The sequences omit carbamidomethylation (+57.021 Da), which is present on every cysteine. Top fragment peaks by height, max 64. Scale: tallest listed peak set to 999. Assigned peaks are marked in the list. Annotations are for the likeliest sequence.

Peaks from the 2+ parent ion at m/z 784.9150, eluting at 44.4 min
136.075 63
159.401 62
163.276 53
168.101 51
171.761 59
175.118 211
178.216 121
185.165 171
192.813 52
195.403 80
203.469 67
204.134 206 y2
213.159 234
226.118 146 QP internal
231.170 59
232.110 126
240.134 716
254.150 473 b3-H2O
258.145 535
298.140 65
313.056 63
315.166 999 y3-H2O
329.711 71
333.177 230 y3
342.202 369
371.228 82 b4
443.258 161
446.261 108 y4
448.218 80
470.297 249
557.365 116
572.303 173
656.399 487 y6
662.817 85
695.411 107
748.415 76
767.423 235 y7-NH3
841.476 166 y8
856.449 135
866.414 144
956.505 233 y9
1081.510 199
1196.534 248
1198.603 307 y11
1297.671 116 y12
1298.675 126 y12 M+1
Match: ATVVNQDGQPLIEGK (0.99)
Chemical formula: C67H113N19O24; Error: -3.3 ppm; Explained intensity: 44%; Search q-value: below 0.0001; Organism: Homo sapiens; Measured neutral mass: 1567.815 Da

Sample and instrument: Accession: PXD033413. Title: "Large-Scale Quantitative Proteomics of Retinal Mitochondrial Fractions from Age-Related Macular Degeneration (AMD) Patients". The sample was taken from Homo sapiens. Peptides were generated by digestion with trypsin. Spectra were acquired on Orbitrap Fusion Lumos.